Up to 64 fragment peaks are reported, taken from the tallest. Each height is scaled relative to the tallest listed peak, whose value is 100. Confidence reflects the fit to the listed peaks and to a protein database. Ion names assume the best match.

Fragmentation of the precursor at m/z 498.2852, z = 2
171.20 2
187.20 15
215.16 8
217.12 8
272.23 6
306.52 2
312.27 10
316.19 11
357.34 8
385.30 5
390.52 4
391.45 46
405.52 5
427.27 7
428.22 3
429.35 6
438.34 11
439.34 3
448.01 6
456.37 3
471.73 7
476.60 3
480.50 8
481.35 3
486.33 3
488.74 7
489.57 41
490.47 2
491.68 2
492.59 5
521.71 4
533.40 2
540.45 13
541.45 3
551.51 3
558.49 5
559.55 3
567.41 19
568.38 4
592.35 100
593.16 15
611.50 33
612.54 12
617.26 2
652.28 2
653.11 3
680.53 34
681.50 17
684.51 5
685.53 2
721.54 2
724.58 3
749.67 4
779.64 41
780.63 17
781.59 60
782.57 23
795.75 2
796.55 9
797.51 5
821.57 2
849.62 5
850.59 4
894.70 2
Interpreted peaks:
| m/z | ion |
|---|---|
| 312.27 | y2+ +HR |
| 427.27 | y3+ +D |
| 540.45 | y4+ +L |
| 611.50 | y5+ +A |
| 724.58 | y6+ +I |
| 781.59 | y7+ +G |
| 391.45 | y7++ |
| 894.70 | y8+ +I |
| 215.16 | b2+ +TI |
| 272.23 | b3+ +G |
| 385.30 | b4+ +I |
| 456.37 | b5+ +A |
| 684.51 | b7+ +LD |
| 821.57 | b8+ +H |
| 438.34 | b5-H2O+ |
| 551.51 | b6-H2O+ |
| 187.20 | a2+ |
| 357.34 | a4+ |
| 489.57 | p-H2O++ |
| 428.22 | y3+ 13C |
| 439.34 | b5-H2O+ 13C |
| 612.54 | y5+ 13C |
| 685.53 | b7+ 13C |
| 782.57 | y7+ 13C |
Putative peptide: TIGIALDHR (confidence 99%)
Modifications: none; Elemental formula: C43H74N14O13; Theoretical neutral mass: 994.5560 Da; Error: -0.1 ppm; Share of listed intensity explained: 45%; Cleavages seen: 8 of 8; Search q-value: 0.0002; Order not shown by the fragments: none

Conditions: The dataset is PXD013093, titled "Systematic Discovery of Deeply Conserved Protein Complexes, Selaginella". Species: Selaginella moellendorffii. The sample: run type: fraction series; material: green tissue; extract: native protein extract, size exclusion chromatography; fraction: SEC fraction 12. Digestion enzyme: trypsin. Measured on Orbitrap Fusion Lumos. Fragment m/z values are accurate only to about 0.5.